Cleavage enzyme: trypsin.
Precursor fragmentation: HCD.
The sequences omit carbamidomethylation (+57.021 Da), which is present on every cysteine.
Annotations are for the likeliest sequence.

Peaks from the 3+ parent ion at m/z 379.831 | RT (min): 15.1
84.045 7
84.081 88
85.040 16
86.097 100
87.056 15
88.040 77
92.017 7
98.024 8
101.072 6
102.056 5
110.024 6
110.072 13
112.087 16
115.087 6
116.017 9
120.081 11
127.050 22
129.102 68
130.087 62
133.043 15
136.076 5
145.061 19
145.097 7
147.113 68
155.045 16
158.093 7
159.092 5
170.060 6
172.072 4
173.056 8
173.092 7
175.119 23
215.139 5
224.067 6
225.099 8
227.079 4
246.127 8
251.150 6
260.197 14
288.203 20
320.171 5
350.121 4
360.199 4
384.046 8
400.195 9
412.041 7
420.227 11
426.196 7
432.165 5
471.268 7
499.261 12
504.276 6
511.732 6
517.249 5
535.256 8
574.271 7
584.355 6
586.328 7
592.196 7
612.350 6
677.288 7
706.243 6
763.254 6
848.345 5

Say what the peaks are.
147.113 [y1 +K], 260.197 [y2 +I], 420.227 [y3 +C], 535.256 [y4 +D], 426.196 [y6(2+) +CR], 511.732 [y8(2+) +GN], 173.056 [b2 +DG], 129.102 [y1-H2O], 130.087 [y1-NH3], 517.249 [y4-H2O], 155.045 [b2-H2O], 88.040 [a1], 145.061 [a2], 172.072 [internal-GN], 432.165 [internal-CRD], 592.196 [internal-CRDC], 84.081 [immonium K-NH3], 86.097 [immonium L/I], 87.056 [immonium N], 112.087 [immonium R-NH3], 133.043 [immonium C(cam)]

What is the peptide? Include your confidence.
DGNCRDCIK (0.99)

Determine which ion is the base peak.
m/z: 86.097 | Ion: immonium L/I | Description: the immonium ion of leucine or isoleucine